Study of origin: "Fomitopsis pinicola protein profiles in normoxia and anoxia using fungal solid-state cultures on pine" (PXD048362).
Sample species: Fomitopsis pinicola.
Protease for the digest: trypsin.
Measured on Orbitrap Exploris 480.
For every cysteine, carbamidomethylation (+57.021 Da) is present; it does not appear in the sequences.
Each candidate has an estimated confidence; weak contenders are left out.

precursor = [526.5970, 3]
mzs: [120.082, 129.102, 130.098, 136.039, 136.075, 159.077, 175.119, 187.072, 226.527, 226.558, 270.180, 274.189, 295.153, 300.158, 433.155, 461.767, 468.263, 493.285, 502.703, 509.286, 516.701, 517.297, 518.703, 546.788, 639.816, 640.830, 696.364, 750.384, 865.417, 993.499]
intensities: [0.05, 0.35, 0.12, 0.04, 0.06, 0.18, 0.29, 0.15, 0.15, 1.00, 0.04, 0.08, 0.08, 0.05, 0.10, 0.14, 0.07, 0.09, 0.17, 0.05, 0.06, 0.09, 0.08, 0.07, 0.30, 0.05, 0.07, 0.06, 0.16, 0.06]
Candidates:
1. DAIGEVKDSSTDGKR, 0.99
PTMs: none
Theoretical neutral mass: 1576.7693 Da
Precursor mass error: -0.1 ppm
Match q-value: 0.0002
Protein match: Coatomer subunit alpha (FOMPIDRAFT_102011, S8DVA8)
Residues: 395-409
Neutral mass: 1576.769 Da
Order not fixed by the main ion series: D1-A2, G4-E5, S9-K14
Annotated peaks: 159.077 a2 | 175.119 y1 | 187.072 b2 | 300.158 b3 | 546.788 y10++ | 639.816 y12++ | 696.364 y13++ | 750.384 y7 | 865.417 y8 | 993.499 y9